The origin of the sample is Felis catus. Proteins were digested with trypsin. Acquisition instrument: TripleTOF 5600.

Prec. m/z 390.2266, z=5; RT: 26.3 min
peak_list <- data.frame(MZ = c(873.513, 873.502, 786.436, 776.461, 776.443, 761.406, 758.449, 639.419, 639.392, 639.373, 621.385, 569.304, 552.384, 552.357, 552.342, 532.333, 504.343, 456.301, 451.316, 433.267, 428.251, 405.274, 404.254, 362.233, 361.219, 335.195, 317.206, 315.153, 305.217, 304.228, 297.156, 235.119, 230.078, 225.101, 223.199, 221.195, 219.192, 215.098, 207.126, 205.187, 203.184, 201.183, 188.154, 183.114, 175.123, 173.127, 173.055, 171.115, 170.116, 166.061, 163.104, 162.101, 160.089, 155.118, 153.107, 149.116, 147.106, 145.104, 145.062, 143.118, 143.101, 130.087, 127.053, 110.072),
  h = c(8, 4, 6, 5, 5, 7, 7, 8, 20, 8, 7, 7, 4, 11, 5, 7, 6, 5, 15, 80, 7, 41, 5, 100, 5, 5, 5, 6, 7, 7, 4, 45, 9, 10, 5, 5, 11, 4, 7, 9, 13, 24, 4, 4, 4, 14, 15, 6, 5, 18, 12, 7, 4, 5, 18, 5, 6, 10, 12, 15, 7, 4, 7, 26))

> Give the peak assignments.
* 110.072 = imm H
* 145.062 = int(DG-CO)
* 173.055 = int(DG)
* 230.078 = int(DGG)
* 235.119 = int(PH)
* 362.233 = b1
* 405.274 = a2
* 428.251 = y5-H2O++
* 433.267 = b2
* 451.316 = y1
* 504.343 = a3
* 532.333 = b3
* 552.357 = y2
* 621.385 = y3-H2O
* 639.392 = y3
* 758.449 = y4-H2O
* 761.406 = b6
* 776.461 = y4
* 873.513 = y5

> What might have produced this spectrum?
(itraq8)-GAVDGGLSIPHSTK(itraq8)
Confidence in the match: 99%
Also possible: none found

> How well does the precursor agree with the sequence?
The theoretical value, m/z 390.2282, yields a relative error of -4.1 ppm.

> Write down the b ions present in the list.
b1, b2, b3 and b6.